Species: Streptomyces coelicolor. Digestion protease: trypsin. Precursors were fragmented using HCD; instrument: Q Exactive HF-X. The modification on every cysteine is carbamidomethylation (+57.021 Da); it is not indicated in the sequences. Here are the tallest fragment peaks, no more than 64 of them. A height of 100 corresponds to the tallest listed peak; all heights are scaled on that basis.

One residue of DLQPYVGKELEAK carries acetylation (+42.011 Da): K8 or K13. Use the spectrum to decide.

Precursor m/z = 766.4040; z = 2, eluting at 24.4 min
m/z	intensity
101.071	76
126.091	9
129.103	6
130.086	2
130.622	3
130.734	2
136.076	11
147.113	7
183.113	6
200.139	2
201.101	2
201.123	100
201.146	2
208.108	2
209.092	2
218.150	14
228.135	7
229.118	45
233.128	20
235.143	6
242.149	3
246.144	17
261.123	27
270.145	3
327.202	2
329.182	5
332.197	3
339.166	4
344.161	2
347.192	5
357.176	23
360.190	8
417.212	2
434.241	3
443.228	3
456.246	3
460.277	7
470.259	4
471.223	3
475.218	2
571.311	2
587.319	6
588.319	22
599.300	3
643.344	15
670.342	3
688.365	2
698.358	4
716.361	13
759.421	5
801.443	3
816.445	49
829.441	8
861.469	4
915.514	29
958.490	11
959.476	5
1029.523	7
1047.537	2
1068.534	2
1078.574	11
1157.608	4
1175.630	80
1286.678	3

y1 at 147.113, y2 at 218.150 and y4 at 460.277 can be matched with the modification on K8, but not with it on K13. Localized to K8: DLQPYVGK[+42.0106]ELEAK.

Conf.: confident
Peak labels: 201.123 -> a2 | 1175.630 -> y10 | 101.071 -> imm. Q | 816.445 -> y7 | 229.118 -> b2 | 915.514 -> y8 | 261.123 -> internal PY | 357.176 -> b3 | 588.319 -> y10²⁺ | 233.128 -> internal PY-CO | 643.344 -> y11-H2O²⁺ | 218.150 -> y2 | 716.361 -> b6 | 136.076 -> imm. Y | 1078.574 -> y9 | 126.091 -> imm. K(ac)-NH3 | 360.190 -> internal PYV | 228.135 -> internal GK[+42.0106] | 460.277 -> y4 | 147.113 -> y1 | 129.103 -> y1-H2O | 587.319 -> internal PYVGK[+42.0106] | 759.421 -> y6 | 347.192 -> y3 | 329.182 -> a3 | 470.259 -> internal GK[+42.0106]EL | 339.166 -> b3-H2O | 242.149 -> internal LQ | 456.246 -> internal VGK[+42.0106]E | 688.365 -> a6 | 571.311 -> y5-H2O | 130.086 -> y1-NH3 | 200.139 -> y2-H2O | 327.202 -> internal VGK[+42.0106] | 417.212 -> internal PYVG